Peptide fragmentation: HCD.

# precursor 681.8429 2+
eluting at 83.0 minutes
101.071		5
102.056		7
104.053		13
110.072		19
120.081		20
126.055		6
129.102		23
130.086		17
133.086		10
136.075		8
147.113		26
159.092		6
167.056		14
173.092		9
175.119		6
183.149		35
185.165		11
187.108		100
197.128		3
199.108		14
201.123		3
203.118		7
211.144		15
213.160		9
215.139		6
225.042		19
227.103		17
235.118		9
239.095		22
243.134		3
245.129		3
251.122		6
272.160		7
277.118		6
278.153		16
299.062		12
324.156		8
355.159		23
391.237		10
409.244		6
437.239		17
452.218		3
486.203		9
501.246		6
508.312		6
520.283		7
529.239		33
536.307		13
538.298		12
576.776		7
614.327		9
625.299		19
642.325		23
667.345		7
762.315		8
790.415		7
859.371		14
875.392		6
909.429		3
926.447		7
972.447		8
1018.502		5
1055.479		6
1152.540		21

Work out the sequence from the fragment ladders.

For precursor m/z 681.8429 and charge 2+: neutral mass 1361.671 Da.

y ions read from the C-terminal end; the starting point is water plus a proton (19.018):
y1 147.113: +128.095 = K
y2 278.153: +131.040 = M
y3 391.237: +113.084 = L/I
y4 520.283: +129.046 = E
y5 667.345: +147.062 = F
y7 926.447: +259.102 = a gap that could be C(+57.02) + V, or M + Q
y8 1055.479: +129.032 = E
y9 1152.540: +97.061 = P
Taking the last y ion from MH+ leaves 210.14 = a gap that could be L/I + P

b ladder, read from the N-terminal end, beginning with a proton (1.007):
b2 211.144: +210.137 = a gap that could be L/I + P
b4 437.239: +226.095 = a gap that could be E + P
b 972.447: +535.208 = a gap, left open
Delta (MH+ - H2O - last b): 372.22 = a gap, left open

So far the sequence reads [gap 210.137]PE[gap 259.102]FELMK, with masses in place of the unread parts. Mass does not tell L from I, so L stands for either.

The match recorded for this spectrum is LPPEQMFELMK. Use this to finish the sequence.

LP accounts for the 210.137 gap (calc. 210.137).
QM accounts for the 259.102 gap (calc. 259.099).
Calculated mass 1361.672 Da; observed 1361.671 Da.

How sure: very high
Assignments:
- imm. Q, 101.071
- imm. E, 102.056
- imm. M, 104.053
- imm. F, 120.081
- y1-H2O, 129.102
- y1-NH3, 130.086
- y1, 147.113
- a2, 183.149
- b2, 211.144
- y2, 278.153
- int. PPE, 324.156
- int. PEQ, 355.159
- y3, 391.237
- a4, 409.244
- b4, 437.239
- int. PEQM, 486.203
- y4, 520.283
- y9(2+), 576.776
- y10(2+), 625.299
- y5, 667.345
- int. PEQMFE, 762.315
- y7, 926.447
- b8, 972.447
- y8, 1055.479
- y9, 1152.540